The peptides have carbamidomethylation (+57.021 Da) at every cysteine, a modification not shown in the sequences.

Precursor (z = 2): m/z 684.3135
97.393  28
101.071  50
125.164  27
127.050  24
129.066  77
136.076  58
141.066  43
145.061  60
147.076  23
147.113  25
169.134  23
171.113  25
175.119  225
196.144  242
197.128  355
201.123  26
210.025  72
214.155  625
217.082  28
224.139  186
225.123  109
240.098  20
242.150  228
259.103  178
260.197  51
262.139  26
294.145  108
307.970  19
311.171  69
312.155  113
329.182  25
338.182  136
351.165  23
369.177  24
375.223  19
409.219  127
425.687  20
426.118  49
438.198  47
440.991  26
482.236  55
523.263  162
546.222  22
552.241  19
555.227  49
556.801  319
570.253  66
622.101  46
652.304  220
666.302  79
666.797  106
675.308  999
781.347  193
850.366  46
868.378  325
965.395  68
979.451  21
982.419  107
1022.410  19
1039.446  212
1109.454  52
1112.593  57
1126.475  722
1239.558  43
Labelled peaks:
101.071	a(1)
127.050	SG-H2O internal
136.076	immonium Y
145.061	SG internal
175.119	y(1)
201.123	LS internal
214.155	a(2)
217.082	SE internal
224.139	b(2)-H2O
225.123	b(2)-NH3
242.150	b(2)
259.103	SGN internal
311.171	b(3)-H2O
312.155	b(3)-NH3
329.182	b(3)
338.182	y(2)
369.177	b(4)-NH3
409.219	y(3)
425.687	y(7)-H2O 2+
482.236	b(5)-H2O
523.263	y(4)
555.227	y(10)-NH3 2+
570.253	b(6)-NH3
652.304	y(5)
675.308	p-H2O 2+
781.347	y(6)
850.366	y(7)-H2O
868.378	y(7)
965.395	y(8)-NH3
982.419	y(8)
1022.410	y(9)-NH3
1039.446	y(9)
1109.454	y(10)-NH3
1126.475	y(10)
1239.558	y(11)
Best match: QLSGNSEENAYR, 99%
PTMs: none
Theoretical neutral mass: 1366.6113 Da
Bond coverage: 11 of 11
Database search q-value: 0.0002
Observed mass: 1366.612 Da
Order not shown by the fragments: none

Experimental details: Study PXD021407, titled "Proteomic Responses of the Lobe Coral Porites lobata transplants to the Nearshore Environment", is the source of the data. organism=Porites lobata. Recorded for this sample: material: coral fragment; extract: host S9 post-mitochondrial protein fraction, tryptic digest. The protein sample was treated with trypsin for digestion. MS2 spectra: HCD, acquired on Q Exactive.